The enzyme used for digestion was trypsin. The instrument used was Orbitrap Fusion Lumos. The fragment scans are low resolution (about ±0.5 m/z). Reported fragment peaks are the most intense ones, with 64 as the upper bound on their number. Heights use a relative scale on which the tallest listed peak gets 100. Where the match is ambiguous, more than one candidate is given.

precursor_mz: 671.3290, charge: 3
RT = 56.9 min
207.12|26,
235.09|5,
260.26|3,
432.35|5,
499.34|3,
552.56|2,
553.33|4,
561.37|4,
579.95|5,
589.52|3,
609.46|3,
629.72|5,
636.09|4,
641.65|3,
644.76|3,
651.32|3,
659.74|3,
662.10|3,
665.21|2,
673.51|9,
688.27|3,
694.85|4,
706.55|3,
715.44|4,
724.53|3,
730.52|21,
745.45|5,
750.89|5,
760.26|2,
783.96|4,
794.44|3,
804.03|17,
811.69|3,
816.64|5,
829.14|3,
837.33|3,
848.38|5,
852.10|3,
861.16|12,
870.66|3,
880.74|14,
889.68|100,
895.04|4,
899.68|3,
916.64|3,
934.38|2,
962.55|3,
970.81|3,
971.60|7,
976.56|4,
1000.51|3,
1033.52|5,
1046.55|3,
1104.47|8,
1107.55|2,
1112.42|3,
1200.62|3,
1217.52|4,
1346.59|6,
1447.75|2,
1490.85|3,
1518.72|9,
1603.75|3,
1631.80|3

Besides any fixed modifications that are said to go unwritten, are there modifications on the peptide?
No.

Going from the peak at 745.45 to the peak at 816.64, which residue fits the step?
Here the gap is 71.19, a match for alanine (A) with its residue mass of 71.04.

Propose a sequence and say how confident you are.
AYGNFDADRDAAALETAIK [99%]

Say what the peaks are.
207.12 -> a2, 235.09 -> b2, 260.26 -> y2, 432.35 -> y4, 553.33 -> b5, 561.37 -> y5, 579.95 -> y11^2+, 651.32 -> b6-NH3, 730.52 -> y14^2+, 745.45 -> y7, 804.03 -> y15^2+, 816.64 -> y8, 837.33 -> b8-NH3, 861.16 -> y16^2+, 880.74 -> y17-H2O^2+, 889.68 -> y17^2+, 1107.55 -> b10-H2O

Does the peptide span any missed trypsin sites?
1, C-terminal to R9.

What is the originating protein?
Annexin (ANXA2, A0ABM5EYN8), residues 29 to 47.

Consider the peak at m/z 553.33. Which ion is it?
m/z 553.33 is assigned as b5, that is, the first 5 residues (AYGNF), charge 1+.